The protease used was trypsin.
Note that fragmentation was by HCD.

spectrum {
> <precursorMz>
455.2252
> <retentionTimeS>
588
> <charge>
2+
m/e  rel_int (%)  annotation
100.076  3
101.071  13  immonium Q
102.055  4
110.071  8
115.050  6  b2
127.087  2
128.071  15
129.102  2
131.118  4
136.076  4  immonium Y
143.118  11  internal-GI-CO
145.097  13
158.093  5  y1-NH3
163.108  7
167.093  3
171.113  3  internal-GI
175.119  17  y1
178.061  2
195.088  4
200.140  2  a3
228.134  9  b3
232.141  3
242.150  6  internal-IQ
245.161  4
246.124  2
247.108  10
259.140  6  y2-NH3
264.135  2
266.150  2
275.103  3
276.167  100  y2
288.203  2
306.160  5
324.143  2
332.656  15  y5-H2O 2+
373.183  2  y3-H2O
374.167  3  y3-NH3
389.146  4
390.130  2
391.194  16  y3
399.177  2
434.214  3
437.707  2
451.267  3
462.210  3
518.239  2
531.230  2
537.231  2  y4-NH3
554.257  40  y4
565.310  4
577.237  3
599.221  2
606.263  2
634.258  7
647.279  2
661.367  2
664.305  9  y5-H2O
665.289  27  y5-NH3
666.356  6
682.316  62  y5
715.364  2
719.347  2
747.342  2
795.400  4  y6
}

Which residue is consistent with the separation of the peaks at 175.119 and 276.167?
The two peaks differ by 101.048; this matches threonine (T), residue mass 101.048.

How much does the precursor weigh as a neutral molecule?
It comes to 908.436 Da, via (m/z − 1.00728) × 2.

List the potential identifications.
GGIQYDTR 99%